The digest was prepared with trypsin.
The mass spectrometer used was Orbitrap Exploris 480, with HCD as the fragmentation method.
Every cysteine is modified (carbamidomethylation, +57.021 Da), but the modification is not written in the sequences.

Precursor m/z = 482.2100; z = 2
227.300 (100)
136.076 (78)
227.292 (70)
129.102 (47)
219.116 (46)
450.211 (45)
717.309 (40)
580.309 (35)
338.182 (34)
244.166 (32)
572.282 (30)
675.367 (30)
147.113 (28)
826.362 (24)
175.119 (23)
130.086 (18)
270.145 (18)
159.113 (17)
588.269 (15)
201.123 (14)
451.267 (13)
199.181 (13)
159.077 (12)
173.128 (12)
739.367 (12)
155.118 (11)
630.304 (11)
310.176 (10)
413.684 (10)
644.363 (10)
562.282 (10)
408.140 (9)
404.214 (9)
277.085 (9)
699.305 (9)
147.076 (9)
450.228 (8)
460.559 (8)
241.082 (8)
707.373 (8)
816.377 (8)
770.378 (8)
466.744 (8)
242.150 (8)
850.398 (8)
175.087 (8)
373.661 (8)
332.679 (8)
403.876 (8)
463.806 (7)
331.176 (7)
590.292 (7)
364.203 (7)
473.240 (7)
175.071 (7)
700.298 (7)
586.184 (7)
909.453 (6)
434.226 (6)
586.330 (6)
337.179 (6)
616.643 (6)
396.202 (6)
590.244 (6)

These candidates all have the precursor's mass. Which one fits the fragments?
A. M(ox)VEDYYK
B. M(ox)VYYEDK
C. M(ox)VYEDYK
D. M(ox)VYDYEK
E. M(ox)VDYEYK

A - M(ox)VEDYYK. For the b and y ions, the match counts are 6 for A, 3 for B, 4 for C, 3 for D and 4 for E.

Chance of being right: 99%
Peak identities: 129.102 is y(1)-18 | 130.086 is y(1)-17 | 136.076 is Y immonium | 147.113 is y(1) | 219.116 is a(2) | 310.176 is y(2) | 408.140 is int(EDY) | 450.211 is precursor-64^2 | 473.240 is y(3) | 588.269 is y(4) | 590.244 is b(5)-64 | 699.305 is y(5)-18 | 717.309 is y(5) | 816.377 is y(6)